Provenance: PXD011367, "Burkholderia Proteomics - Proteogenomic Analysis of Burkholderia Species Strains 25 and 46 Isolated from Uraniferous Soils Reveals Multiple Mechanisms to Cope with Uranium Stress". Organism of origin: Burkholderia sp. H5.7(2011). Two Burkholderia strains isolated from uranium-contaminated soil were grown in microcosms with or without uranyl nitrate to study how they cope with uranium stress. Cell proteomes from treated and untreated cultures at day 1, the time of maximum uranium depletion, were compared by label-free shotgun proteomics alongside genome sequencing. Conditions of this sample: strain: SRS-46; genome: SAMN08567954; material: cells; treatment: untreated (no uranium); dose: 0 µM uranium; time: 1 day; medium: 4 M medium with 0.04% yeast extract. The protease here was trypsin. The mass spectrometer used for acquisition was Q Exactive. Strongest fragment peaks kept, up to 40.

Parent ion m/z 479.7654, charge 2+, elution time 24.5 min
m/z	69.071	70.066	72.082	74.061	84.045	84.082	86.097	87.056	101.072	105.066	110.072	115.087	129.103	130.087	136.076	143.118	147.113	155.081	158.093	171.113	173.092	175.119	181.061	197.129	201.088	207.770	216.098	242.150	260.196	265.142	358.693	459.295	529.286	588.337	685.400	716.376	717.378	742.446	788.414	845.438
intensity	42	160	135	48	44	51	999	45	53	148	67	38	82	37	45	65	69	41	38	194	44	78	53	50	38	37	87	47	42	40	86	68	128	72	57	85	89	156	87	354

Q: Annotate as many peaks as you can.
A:
y1 +K 147.113
y2 +L 260.196
y4 +AQ 459.295
y5 +E 588.337
y6 +E 717.378
y7 +A 788.414
y8 +G 845.438
b2 +IG 171.113
b3 +A 242.150
y1-H2O 129.103
y1-NH3 130.087
a2 143.118
int AE-CO 173.092
int AE 201.088
immonium E-H2O 84.045
immonium K-NH3 84.082
immonium L/I 86.097
immonium Q 101.072

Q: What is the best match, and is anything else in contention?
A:
1. IGAEEAQLK (confidence 99%)

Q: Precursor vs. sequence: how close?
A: +3.3 ppm, based on a calculated m/z of 479.7638.

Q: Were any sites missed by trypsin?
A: None were missed.

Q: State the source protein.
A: Aspartate--tRNA(Asp/Asn) ligase (aspS, A0A103R286, Burkholderia ubonensis), residues 514 to 522; number of other genes with the same peptide: 1.